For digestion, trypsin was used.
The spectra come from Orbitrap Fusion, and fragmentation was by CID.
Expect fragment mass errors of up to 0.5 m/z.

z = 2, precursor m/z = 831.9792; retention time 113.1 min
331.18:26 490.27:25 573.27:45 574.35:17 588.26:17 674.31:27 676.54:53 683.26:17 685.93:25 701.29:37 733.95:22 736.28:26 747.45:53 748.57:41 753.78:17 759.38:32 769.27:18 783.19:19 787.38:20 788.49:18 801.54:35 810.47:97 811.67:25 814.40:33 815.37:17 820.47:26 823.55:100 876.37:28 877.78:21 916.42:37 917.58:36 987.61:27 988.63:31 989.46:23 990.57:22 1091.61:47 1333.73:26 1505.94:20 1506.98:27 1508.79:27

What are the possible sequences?
* (tmt)-TLETLEAWNK(tmt), probability 99%

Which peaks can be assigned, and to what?
331.18 b1; 490.27 y2; 573.27 b3; 574.35 b3 M+1; 674.31 b4; 676.54 y3; 747.45 y4; 769.27 b5-18; 787.38 b5; 876.37 y5; 916.42 b6; 987.61 b7

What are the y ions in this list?
y2, y3, y4 and y5.

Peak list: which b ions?
b1, b3, b4, b5, b6 and b7.

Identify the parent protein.
Uncharacterized protein (PAPYR_2241, A0ABQ8UPX5), residues 597 to 606.